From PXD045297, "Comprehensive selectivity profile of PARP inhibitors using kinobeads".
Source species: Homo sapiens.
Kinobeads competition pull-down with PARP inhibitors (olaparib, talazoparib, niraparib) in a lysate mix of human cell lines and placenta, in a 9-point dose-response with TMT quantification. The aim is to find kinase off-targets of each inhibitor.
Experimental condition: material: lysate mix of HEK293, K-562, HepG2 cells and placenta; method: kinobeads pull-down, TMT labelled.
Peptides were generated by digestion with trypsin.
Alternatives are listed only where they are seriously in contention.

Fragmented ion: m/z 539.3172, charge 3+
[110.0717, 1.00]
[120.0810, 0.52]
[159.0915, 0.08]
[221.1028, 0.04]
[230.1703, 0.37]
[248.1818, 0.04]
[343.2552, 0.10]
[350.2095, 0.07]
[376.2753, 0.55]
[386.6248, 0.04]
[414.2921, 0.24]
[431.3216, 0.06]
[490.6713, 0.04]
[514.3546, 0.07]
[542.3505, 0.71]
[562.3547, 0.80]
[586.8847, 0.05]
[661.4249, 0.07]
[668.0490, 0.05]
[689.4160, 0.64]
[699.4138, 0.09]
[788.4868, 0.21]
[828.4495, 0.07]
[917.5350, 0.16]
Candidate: (+229.16)-LAQFVEHWK(+229.16) (0.99)
Elemental formula: C72[13C]8H120N16[15N]2O17
Calculated mass: 1614.9288 Da
Error: +0.6 ppm
Explained intensity: 95%
Protein: Spectrin alpha chain, non-erythrocytic 1 (SPTAN1, Q13813)
Residues: 1845-1853
Precursor neutral mass: 1614.930 Da
Order not shown by the fragments: none
Ions assigned: imm H (110.0717), imm F (120.0810), imm W (159.0915), intact tag (230.1703), b1 (343.2552), y3(2+) (350.2095), y1 (376.2753), b2 (414.2921), a3 (514.3546), b3 (542.3505), y2 (562.3547), a4 (661.4249), b4 (689.4160), y3 (699.4138), b5 (788.4868), y4 (828.4495), b6 (917.5350)